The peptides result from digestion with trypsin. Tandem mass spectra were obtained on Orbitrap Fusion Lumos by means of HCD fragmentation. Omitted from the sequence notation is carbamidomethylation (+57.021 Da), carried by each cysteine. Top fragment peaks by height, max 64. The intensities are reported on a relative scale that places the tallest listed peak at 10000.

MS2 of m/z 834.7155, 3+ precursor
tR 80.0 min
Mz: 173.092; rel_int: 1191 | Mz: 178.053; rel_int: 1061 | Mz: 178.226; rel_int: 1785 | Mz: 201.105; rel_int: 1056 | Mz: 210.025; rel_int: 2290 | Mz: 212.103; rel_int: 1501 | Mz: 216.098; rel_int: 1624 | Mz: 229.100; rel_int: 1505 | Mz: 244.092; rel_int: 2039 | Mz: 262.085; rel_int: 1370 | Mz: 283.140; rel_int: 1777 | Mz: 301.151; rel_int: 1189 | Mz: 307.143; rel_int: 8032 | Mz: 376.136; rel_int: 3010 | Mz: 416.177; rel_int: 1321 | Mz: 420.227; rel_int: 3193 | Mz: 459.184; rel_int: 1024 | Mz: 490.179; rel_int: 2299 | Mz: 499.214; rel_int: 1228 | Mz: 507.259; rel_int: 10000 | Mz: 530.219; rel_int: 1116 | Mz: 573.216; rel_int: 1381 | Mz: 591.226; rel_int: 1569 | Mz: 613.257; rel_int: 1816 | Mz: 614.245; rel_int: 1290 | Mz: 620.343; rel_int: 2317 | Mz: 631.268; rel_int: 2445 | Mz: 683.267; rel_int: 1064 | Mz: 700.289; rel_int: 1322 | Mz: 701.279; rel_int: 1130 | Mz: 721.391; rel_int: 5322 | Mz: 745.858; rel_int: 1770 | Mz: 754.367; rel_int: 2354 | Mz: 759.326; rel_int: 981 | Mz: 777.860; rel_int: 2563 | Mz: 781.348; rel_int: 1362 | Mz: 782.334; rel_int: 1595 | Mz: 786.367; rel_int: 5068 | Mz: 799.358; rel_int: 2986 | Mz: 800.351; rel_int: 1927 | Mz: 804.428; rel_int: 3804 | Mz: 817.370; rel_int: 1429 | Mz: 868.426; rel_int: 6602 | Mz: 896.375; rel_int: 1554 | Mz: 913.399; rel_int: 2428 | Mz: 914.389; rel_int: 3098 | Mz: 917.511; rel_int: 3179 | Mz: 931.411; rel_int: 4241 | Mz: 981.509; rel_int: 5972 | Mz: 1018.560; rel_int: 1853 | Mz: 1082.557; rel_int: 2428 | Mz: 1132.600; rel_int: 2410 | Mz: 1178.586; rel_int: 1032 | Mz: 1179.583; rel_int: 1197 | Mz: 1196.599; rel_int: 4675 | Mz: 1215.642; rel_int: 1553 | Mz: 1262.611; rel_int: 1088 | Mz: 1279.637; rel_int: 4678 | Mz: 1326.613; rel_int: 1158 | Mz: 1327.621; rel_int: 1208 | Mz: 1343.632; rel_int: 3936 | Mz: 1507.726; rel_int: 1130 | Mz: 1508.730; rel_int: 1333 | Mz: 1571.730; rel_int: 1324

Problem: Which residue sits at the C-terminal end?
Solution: Residue: lysine (K).

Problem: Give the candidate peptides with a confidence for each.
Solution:
  ATQDNTSVNPMM[+15.9949]NTLM[+15.9949]TLSLCK, probability 0.90
  ATQDNTSVNPM[+15.9949]MNTLM[+15.9949]TLSLCK, probability 0.10
These differ only in where the modification sits.

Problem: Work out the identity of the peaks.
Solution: 507.259 is y4+, 307.143 is y2+, 868.426 is y7+, 981.509 is y8+, 721.391 is y6+, 786.367 is y13++, 1279.637 is y11-CH4SO+, 1196.599 is y10+, 931.411 is b9+, 1343.632 is y11+, 804.428 is y7-CH4SO+, 420.227 is y3+, 917.511 is y8-CH4SO+, 914.389 is b9-NH3+, 376.136 is internal-PMM[+15.9949], 799.358 is b8-H2O+, 777.860 is y13-NH3++, 631.268 is b6+, 913.399 is b9-H2O+, 1082.557 is y9+, 1132.600 is y10-CH4SO+, 754.367 is y13-CH4SO++, 620.343 is y5+, 490.179 is internal-NPMM[+15.9949], 244.092 is internal-QD, 1018.560 is y9-CH4SO+, 613.257 is b6-H2O+, 283.140 is b3-H2O+, 216.098 is internal-NT, 591.226 is internal-PMM[+15.9949]NT, 229.100 is internal-PM, 212.103 is internal-NP, 817.370 is b8+, 262.085 is internal-M[+15.9949]N, 1508.730 is y13-CH4SO+ isotope, 1571.730 is y13+, 700.289 is b7-H2O+, 416.177 is b4+, 614.245 is b6-NH3+, 1327.621 is y11-NH3+ isotope, 1179.583 is y10-NH3+, 173.092 is b2+, 301.151 is b3+, 1326.613 is y11-NH3+, 1507.726 is y13-CH4SO+, 701.279 is b7-NH3+, 530.219 is b5+, 201.105 is internal-PM-CO, 1178.586 is y10-H2O+, 459.184 is internal-TQDN

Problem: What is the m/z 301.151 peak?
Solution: m/z 301.151 is assigned as b3+, that is, the first 3 residues (ATQ), charge 1+.

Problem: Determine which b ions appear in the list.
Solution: b2, b3, b4, b5, b6, b8 and b9.